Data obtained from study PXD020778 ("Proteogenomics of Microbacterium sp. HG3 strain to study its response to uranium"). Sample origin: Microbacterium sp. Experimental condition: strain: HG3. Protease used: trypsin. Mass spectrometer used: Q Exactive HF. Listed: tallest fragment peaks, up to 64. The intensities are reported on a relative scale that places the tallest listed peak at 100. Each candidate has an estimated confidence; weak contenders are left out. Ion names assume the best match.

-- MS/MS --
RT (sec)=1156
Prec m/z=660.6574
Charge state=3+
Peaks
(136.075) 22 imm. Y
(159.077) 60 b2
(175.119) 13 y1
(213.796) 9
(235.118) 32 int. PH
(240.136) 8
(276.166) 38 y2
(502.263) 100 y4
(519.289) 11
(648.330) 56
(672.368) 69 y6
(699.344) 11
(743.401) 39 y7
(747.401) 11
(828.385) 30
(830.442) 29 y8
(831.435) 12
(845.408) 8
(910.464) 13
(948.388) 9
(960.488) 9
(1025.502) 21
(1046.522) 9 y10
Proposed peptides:
1) SALPHAHGYSESAGLPETR [0.90]
Chemical formula: C85H130N26O29
Calculated monoisotopic mass: 1978.9497 Da
Backbone bonds with an ion: 8 of 18
Residues whose order the peaks leave open: S1-A2, L3-Y9, S10-E11, G14-L15, P16-E17